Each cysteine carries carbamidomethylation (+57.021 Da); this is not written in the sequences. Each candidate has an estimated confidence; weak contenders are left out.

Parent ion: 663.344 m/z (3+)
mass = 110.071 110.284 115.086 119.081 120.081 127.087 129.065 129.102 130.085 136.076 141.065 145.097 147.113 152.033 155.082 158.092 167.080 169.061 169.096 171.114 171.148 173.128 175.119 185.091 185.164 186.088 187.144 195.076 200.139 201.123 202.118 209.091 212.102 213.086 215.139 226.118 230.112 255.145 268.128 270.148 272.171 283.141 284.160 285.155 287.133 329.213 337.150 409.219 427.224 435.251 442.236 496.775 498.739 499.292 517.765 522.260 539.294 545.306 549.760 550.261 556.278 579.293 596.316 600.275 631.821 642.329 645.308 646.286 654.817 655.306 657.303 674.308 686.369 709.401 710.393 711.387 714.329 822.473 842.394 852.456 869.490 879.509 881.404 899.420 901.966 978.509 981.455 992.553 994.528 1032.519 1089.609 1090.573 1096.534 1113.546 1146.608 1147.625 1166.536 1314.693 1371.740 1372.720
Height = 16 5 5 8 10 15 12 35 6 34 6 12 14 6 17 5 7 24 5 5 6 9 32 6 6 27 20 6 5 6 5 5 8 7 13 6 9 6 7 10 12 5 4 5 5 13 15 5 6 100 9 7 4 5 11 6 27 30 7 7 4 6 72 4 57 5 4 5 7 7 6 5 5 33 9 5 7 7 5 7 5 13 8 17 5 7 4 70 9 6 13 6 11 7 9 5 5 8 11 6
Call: unknown
Neutral mass: 1987.010 Da

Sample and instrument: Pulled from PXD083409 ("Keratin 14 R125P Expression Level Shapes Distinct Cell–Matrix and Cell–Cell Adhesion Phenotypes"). Sampled organism(s): Homo sapiens. The sample was digested using trypsin. Spectra were acquired on Q Exactive HF.